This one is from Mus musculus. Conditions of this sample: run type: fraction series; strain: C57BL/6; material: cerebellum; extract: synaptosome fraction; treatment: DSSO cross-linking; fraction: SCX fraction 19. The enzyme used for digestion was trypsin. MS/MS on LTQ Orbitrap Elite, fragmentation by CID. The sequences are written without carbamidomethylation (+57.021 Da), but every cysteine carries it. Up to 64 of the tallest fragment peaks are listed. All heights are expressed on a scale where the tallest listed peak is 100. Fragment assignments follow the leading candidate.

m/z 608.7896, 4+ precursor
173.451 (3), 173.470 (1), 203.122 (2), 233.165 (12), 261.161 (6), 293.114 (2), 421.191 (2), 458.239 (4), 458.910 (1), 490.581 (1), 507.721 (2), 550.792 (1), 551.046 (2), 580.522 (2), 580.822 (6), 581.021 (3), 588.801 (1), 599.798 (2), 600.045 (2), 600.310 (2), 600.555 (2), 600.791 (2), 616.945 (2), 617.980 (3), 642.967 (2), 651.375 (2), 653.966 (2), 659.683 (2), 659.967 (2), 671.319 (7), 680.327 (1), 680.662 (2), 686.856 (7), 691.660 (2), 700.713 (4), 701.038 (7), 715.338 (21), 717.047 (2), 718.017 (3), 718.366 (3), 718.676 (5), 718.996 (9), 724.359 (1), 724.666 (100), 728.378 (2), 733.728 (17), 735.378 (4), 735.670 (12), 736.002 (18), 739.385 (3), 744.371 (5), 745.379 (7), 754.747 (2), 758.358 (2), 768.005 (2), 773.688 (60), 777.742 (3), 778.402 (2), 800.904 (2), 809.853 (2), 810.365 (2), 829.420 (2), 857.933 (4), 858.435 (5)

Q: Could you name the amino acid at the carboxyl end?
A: Residue: arginine (R).

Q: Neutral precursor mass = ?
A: 2431.129 Da, from (m/z − 1.00728) × 4.

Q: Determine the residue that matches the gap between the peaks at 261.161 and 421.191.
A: That is a gap of 160.030, so it matches cysteine (C) with carbamidomethylation (residue mass 160.031).

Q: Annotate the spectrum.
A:
580.82: y9²⁺
686.86: y11²⁺ +PD
458.24: y11³⁺
744.37: y12²⁺ +S(fo)
800.90: y13²⁺ +L
829.42: y14²⁺ +G
857.93: y15²⁺ +G
617.98: y16³⁺ +H
671.32: y17³⁺ +C
724.67: y18³⁺ +C
773.69: y19³⁺ +F
580.52: y19⁴⁺
261.16: b2 +IF
421.19: b3 +C
233.17: a2
858.44: y15²⁺ isotope

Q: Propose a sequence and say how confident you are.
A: IFCCHGGLS(fo)PDLQSMEQIRR (90%)